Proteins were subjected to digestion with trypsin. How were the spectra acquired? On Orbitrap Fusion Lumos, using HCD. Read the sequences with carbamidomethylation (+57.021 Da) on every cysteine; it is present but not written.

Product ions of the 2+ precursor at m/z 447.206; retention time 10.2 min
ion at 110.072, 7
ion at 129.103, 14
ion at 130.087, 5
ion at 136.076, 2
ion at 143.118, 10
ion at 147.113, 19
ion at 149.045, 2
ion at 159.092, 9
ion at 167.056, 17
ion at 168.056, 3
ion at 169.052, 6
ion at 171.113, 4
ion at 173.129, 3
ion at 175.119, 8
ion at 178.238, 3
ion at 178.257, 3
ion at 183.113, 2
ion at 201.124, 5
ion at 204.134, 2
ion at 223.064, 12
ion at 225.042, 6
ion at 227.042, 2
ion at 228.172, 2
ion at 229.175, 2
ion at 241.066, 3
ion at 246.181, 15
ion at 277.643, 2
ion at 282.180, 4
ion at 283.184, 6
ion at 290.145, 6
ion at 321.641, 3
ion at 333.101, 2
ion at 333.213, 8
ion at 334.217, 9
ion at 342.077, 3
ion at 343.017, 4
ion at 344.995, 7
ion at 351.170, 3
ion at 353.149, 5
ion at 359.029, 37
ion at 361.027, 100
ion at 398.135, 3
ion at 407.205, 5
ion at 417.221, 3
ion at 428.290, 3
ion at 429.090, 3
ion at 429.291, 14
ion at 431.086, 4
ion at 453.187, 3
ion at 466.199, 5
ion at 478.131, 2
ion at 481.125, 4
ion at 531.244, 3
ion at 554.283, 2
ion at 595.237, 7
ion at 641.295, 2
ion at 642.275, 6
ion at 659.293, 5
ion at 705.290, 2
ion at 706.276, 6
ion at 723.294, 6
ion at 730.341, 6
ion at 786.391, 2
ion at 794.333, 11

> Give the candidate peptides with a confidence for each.
VAQEDM[Oxidation]GK [99%]

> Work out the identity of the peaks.
129.103 is y1-H2O | 130.087 is y1-NH3 | 143.118 is a2 | 147.113 is y1 | 171.113 is b2 | 204.134 is y2 | 351.170 is y3 | 353.149 is y6-H2O++ | 466.199 is y4 | 531.244 is y5-CH4SO | 595.237 is y5 | 705.290 is y6-H2O | 706.276 is y6-NH3 | 723.294 is y6 | 730.341 is y7-CH4SO | 794.333 is y7